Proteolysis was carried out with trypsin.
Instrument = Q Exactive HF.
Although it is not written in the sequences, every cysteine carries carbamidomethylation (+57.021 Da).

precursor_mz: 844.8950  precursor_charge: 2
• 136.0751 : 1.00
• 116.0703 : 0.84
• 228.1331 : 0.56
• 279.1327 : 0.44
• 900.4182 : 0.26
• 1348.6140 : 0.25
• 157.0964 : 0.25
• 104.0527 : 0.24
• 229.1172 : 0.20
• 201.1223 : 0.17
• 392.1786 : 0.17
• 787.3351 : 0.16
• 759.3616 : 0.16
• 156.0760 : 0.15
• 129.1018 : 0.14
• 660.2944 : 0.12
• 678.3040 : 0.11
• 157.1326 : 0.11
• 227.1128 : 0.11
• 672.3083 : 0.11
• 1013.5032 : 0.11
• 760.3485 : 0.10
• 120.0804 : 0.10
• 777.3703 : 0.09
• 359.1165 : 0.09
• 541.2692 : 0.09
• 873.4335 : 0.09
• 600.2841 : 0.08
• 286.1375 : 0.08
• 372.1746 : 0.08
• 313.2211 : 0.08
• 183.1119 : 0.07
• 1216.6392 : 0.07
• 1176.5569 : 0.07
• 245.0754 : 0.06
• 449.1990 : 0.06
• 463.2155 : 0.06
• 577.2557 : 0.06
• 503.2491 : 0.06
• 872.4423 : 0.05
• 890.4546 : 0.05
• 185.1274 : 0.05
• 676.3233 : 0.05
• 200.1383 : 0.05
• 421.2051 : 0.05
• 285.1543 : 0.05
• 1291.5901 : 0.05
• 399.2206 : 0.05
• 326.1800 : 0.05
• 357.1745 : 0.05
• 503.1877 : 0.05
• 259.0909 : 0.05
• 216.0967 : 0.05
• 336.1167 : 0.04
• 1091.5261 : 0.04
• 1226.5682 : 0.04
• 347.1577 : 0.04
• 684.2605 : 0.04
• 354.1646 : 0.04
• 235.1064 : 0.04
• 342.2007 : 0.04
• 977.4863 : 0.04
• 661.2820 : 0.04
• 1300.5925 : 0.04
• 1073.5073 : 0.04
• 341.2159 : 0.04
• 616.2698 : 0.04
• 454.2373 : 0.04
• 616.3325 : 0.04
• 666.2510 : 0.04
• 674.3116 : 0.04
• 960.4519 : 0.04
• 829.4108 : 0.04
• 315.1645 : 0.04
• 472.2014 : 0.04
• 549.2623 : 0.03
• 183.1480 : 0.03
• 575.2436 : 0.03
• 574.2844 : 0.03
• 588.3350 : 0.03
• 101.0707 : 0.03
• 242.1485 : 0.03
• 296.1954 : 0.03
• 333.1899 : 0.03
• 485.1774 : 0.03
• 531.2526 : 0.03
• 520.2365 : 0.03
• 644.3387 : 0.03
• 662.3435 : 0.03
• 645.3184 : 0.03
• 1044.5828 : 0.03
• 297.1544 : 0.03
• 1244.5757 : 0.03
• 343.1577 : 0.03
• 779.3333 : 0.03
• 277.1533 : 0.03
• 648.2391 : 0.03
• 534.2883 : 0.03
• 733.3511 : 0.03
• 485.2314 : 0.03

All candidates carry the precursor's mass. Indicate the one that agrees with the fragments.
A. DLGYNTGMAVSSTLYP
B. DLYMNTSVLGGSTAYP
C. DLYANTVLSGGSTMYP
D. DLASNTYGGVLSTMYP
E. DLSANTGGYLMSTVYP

C; DLYANTVLSGGSTMYP.

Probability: 99%
Peak identities: 136.0751 is imm(Y), 116.0703 is y1+, 279.1327 is y2+, 104.0527 is imm(M), 229.1172 is b2+, 201.1223 is a2+, 392.1786 is b3+, 759.3616 is b7-H2O+, 660.2944 is b6-H2O+, 678.3040 is b6+, 760.3485 is b7-NH3+, 777.3703 is b7+, 873.4335 is b8-NH3+, 463.2155 is b4+, 577.2557 is b5+, 872.4423 is b8-H2O+, 890.4546 is b8+, 216.0967 is internal-NT, 1091.5261 is b11+, 1226.5682 is y12+, 235.1064 is internal-YA, 977.4863 is b9+, 661.2820 is b6-NH3+, 1073.5073 is b11-H2O+, 960.4519 is b9-NH3+, 315.1645 is internal-NTV, 549.2623 is a5+, 297.1544 is internal-NTV-H2O, 277.1533 is internal-LY